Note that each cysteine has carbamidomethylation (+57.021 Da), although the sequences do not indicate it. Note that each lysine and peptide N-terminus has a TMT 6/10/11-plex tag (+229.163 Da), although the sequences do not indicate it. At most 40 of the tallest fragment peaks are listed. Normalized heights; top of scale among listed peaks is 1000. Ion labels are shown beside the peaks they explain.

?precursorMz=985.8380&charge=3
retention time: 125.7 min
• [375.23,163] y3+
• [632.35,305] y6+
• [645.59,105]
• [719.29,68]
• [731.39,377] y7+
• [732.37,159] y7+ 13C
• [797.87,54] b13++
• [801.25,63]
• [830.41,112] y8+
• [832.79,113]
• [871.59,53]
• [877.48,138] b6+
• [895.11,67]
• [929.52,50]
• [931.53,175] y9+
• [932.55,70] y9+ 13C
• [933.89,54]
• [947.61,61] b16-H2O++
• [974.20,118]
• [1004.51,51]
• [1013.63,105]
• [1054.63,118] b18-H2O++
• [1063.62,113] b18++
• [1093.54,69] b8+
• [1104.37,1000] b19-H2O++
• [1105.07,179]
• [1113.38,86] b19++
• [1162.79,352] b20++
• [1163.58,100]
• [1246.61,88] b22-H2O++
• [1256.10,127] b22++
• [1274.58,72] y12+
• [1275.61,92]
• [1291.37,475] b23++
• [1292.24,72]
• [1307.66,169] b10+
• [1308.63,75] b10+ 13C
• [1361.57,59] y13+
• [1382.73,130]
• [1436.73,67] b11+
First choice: YGISNIDTTIEGTSDDLTVVDAASLR
How sure: 90%
PTMs: only the fixed ones
Elemental formula: C123[13C]4H208N31[15N]O48
Mass error: -0.1 ppm
Species: Homo sapiens
Residues the ladder does not order: Y1-I6, D7-T8, T9-I10, G12-T13, D15-L17, D21-A22, S24-R26

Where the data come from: organism=Homo sapiens. Conditions of this sample: fraction: 17. The sample was digested using trypsin. Spectra were acquired by CID fragmentation; the instrument was Orbitrap Fusion Lumos. MS2 resolution: low (0.5 m/z tolerance).